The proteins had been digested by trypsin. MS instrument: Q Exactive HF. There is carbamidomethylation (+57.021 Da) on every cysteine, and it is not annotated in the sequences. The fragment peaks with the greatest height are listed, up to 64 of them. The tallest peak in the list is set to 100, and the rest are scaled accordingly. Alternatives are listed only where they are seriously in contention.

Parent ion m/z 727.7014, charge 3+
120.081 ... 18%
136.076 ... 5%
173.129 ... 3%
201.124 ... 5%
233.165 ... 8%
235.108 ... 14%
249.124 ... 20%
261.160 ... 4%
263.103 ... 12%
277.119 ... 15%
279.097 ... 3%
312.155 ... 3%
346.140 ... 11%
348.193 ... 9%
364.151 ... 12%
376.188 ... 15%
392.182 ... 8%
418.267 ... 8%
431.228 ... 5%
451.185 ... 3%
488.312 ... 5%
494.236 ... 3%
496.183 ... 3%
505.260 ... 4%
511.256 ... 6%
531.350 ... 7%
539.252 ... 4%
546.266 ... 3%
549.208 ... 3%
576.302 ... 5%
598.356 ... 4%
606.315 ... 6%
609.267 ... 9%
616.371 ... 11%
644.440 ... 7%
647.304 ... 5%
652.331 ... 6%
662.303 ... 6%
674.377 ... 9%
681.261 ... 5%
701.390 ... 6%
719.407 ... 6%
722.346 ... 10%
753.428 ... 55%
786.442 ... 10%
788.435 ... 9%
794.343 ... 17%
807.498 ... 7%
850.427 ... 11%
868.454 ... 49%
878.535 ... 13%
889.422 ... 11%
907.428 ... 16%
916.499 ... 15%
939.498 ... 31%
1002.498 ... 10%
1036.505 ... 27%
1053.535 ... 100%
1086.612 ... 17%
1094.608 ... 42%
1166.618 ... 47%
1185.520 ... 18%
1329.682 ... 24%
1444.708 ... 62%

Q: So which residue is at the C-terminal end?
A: Lysine, K.

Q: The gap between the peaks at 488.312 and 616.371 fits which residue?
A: The step is 128.059; glutamine (Q) has residue mass 128.059 and matches it.

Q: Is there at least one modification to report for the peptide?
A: Yes. To be listed: deamidation on N12.

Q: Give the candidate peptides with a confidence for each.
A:
#1 FESLFIDYINAN[Deamidated]HQDILK (99%)

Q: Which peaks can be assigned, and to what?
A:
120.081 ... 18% imm. F
136.076 ... 5% imm. Y
173.129 ... 3% internal SL-28
201.124 ... 5% internal SL
233.165 ... 8% internal LF-28
235.108 ... 14% unassigned
249.124 ... 20% a2
261.160 ... 4% internal LF
263.103 ... 12% unassigned
277.119 ... 15% b2
279.097 ... 3% internal DY
312.155 ... 3% unassigned
346.140 ... 11% b3-18
348.193 ... 9% internal SLF
364.151 ... 12% b3
376.188 ... 15% internal FID
392.182 ... 8% internal IDY
418.267 ... 8% unassigned
431.228 ... 5% unassigned
451.185 ... 3% unassigned
488.312 ... 5% y4
494.236 ... 3% internal HQDI
496.183 ... 3% internal N[Deamidated]HQD
505.260 ... 4% unassigned
511.256 ... 6% unassigned
531.350 ... 7% unassigned
539.252 ... 4% internal FIDY
546.266 ... 3% unassigned
549.208 ... 3% unassigned
576.302 ... 5% unassigned
598.356 ... 4% y5-18
606.315 ... 6% unassigned
609.267 ... 9% unassigned
616.371 ... 11% y5
644.440 ... 7% unassigned
647.304 ... 5% unassigned
652.331 ... 6% unassigned
662.303 ... 6% unassigned
674.377 ... 9% unassigned
681.261 ... 5% unassigned
701.390 ... 6% unassigned
719.407 ... 6% unassigned
722.346 ... 10% unassigned
753.428 ... 55% y6
786.442 ... 10% unassigned
788.435 ... 9% unassigned
794.343 ... 17% unassigned
807.498 ... 7% unassigned
850.427 ... 11% unassigned
868.454 ... 49% y7
878.535 ... 13% unassigned
889.422 ... 11% unassigned
907.428 ... 16% unassigned
916.499 ... 15% unassigned
939.498 ... 31% y8
1002.498 ... 10% unassigned
1036.505 ... 27% y9-17
1053.535 ... 100% y9
1086.612 ... 17% unassigned
1094.608 ... 42% unassigned
1166.618 ... 47% y10
1185.520 ... 18% unassigned
1329.682 ... 24% y11
1444.708 ... 62% y12

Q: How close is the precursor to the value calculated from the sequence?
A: Computed m/z 727.7003, giving +1.6 ppm error.

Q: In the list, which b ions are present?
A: b2 and b3.